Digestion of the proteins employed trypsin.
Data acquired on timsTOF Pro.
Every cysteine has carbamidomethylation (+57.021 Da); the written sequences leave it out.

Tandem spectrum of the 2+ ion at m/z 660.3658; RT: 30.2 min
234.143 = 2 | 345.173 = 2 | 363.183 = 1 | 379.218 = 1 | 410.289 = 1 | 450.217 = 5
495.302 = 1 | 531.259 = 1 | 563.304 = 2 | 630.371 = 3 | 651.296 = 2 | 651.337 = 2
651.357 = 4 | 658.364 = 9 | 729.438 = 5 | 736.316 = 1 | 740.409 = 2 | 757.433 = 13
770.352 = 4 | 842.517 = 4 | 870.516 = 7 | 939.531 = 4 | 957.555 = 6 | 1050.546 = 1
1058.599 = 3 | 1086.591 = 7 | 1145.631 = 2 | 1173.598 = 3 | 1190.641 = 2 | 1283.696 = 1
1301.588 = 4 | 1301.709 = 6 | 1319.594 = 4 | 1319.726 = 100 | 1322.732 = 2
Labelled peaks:
y2+ +SK: 234.143
y3+ +E: 363.183
y4+ +S: 450.217
y5+ +I: 563.304
y10+: 1050.546
b5+: 495.302
b6+ +Y: 658.364
b7+ +V: 757.433
b7++: 379.218
b8+ +I: 870.516
b9+ +S: 957.555
b10+ +E: 1086.591
y3-H2O+: 345.173
b7-NH3+: 740.409
b9-H2O+: 939.531
a6+: 630.371
a7+: 729.438
a8+: 842.517
a10+: 1058.599
prec-H2O++: 651.357
prec+: 1319.726
Shortlist:
- RLPAGYVISESK: 99%
PTMs: none
Chemical formula: C59H98N16O18
Calculated monoisotopic mass: 1318.7245 Da
Share of listed intensity explained: 84%
Cleavages seen: 7 of 11
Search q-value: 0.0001
Neutral mass: 1318.717 Da
Residues the ladder does not order: R1-L2, P3-G5, S11-K12